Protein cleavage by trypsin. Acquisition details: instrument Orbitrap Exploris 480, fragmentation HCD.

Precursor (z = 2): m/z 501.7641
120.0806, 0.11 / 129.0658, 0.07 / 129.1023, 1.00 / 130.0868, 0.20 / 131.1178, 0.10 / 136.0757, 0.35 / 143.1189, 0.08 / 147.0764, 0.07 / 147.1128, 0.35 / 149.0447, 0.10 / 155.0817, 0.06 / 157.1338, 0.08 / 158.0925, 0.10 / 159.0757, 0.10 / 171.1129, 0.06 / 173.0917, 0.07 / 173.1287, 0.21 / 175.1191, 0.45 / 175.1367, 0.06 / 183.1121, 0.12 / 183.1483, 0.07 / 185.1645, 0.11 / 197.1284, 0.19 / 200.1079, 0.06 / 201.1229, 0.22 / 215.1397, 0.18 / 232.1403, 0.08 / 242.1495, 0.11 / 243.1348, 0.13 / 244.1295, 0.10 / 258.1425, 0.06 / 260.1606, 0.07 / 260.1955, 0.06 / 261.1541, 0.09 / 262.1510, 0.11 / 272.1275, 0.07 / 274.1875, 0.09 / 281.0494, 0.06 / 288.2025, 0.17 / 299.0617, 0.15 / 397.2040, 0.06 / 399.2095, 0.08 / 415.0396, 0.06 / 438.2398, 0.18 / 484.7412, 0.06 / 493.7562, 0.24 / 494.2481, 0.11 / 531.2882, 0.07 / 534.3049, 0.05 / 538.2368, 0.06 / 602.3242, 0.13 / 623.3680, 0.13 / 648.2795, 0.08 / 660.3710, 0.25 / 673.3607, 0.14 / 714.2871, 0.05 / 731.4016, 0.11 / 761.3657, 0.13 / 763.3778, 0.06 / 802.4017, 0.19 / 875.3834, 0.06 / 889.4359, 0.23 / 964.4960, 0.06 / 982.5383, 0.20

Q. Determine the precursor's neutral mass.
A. The calculation (m/z − 1.00728) × 2 returns 1001.514 Da.

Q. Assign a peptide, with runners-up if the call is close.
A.
1. LSEAAENLR	99%

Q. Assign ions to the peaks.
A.
* 175.1191 = y1
* 889.4359 = y8
* 201.1229 = b2
* 173.1287 = a2
* 802.4017 = y7
* 288.2025 = y2
* 673.3607 = y6
* 602.3242 = y5
* 183.1121 = b2-18
* 158.0925 = y1-17
* 531.2882 = y4

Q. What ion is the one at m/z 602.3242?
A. m/z 602.3242 is y5: the last 5 residues (AENLR), charge 1+.